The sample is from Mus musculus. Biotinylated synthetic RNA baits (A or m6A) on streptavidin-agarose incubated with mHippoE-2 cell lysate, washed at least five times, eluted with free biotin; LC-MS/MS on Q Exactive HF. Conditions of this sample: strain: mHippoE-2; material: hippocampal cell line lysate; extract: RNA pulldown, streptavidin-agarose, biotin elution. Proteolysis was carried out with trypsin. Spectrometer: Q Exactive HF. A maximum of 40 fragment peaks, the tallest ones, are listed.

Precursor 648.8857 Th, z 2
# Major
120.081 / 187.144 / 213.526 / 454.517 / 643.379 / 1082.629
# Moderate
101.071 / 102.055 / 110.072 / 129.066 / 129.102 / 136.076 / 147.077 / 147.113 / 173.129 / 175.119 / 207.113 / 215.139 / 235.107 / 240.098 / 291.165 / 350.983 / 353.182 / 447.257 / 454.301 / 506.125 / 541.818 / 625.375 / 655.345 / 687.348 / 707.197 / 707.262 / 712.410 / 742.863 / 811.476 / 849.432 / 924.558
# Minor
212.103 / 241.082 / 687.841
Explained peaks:
110.072,immonium H
175.119,y1+
187.144,a2+
215.139,b2+
541.818,y10++
625.375,y5+
712.410,y6+
811.476,y7+
924.558,y8+
1082.629,y10+
ID: TLGTLVSHVTLR
Assignment confidence: very strong, 99%
Close rivals: none in contention
Mods: none; Precursor error: +0.5 ppm; Protein: Stalled ribosome sensor GCN1 (Gcn1, E9PVA8); Residues: 915-926; Species: Mus musculus; Order not fixed by the main ion series: T1-L2, G3-T4, H8-L11